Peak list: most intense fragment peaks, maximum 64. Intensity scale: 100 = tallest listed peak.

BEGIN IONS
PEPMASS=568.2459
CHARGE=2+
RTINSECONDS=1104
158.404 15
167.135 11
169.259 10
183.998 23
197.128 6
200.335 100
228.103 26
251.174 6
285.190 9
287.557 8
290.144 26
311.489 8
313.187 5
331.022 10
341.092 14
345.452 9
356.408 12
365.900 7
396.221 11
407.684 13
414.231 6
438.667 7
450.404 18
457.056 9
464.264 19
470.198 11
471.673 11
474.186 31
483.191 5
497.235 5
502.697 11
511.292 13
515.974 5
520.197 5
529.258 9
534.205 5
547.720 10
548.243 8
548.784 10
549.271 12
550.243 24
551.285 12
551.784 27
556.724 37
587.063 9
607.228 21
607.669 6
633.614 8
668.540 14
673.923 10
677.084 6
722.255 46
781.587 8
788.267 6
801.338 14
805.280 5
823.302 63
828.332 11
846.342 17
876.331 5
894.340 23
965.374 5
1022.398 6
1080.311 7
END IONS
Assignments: 290.144 -> y_2+ +DR; 520.197 -> y_4+ +DN[Deamidated]; 607.228 -> y_5+ +S; 722.255 -> y_6+ +D; 823.302 -> y_7+ +T; 894.340 -> y_8+ +A; 965.374 -> y_9+ +A; 483.191 -> y_9++; 1022.398 -> y_10+ +G; 313.187 -> b_4+; 414.231 -> b_5+ +T; 529.258 -> b_6+ +D; 846.342 -> b_9+ +SDN[Deamidated]; 876.331 -> y_8-H2O+; 438.667 -> y_8-H2O++; 474.186 -> y_9-H2O++; 502.697 -> y_10-H2O++; 396.221 -> b_5-H2O+; 828.332 -> b_9-H2O+; 285.190 -> a_4+
Candidate: LGAATDSDN[Deamidated]DR (confidence 99%)
Calculated mass: 1134.4789 Da
Share of listed intensity explained: 35%
Protein: 30K protein 8 (100146102, H9J4M4)
Protein positions: 125-135

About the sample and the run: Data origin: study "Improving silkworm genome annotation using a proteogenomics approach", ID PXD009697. Sample origin: Bombyx mori. Proteins extracted, separated by SDS-PAGE, in-gel digested; peptides analysed by shotgun nanoflow LC-MS/MS on an Ettan MDLC system coupled to an LTQ-Orbitrap. Protein cleavage by trypsin. Recorded on LTQ Orbitrap.